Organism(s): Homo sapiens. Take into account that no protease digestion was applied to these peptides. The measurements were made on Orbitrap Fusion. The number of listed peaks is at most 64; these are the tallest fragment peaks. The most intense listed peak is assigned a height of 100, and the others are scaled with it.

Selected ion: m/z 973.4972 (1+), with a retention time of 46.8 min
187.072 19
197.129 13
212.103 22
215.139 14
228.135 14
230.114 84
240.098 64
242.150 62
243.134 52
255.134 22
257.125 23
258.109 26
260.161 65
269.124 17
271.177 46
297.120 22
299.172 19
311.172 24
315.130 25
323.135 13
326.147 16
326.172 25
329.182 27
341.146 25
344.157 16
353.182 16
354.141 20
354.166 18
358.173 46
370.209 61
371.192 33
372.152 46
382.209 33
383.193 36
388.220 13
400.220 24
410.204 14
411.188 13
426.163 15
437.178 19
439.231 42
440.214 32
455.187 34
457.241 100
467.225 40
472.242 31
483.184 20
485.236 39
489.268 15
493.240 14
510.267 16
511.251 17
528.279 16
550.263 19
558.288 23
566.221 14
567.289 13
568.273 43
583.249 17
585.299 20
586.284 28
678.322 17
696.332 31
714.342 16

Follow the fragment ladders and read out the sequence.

A precursor at m/z 973.4972 with charge 1+ means a neutral mass of 972.490 Da.

The y ions, taken from the C-terminus, build up from water plus a proton (19.018):
y2 260.161: +241.143 = a gap (could be L/I + Q, in either order)
y3 388.220: +128.059 = Q
y4 489.268: +101.048 = T
The gap from the last y ion to the whole peptide (MH+) is 484.23, which corresponds to a stretch that the mass alone does not identify

Take a proton (1.007) as the start and read the b series from the N-terminus:
b? 187.072: +186.065 = a gap (could be W, or A + D, or E + G, in either order)
b? 258.109: +71.037 = A
b? 315.130: +57.021 = G
b? 372.152: +57.022 = G
b? 485.236: +113.084 = L/I
b? 586.284: +101.048 = T
b? 714.342: +128.058 = Q
Whole peptide (MH+, less water) minus the last b ion: 241.14 = a gap (could be L/I + Q, in either order)

Together the steps give <gap 186.065>AGGLTQ<gap 241.143>, with each open stretch written as its mass. Leu and Ile weigh the same, so both are written L.

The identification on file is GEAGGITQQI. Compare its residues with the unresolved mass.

GE weighs 186.064, for the gap of 186.065.
QI weighs 241.143, for the gap of 241.143.
Calculated mass 972.488 Da; observed 972.490 Da.

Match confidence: 0.99
Fragment matches: 260.161 y2, 388.220 y3, 489.268 y4, 187.072 b2, 258.109 b3, 315.130 b4, 372.152 b5, 485.236 b6, 586.284 b7, 714.342 b8, 242.150 y2-H2O, 370.209 y3-H2O, 354.141 b5-H2O, 467.225 b6-H2O, 568.273 b7-H2O, 696.332 b8-H2O, 230.114 a3, 344.157 a5, 457.241 a6, 558.288 a7, 228.135 internal GGI, 299.172 internal AGGI, 329.182 internal GGIT, 358.173 internal TQQ, 400.220 internal GITQ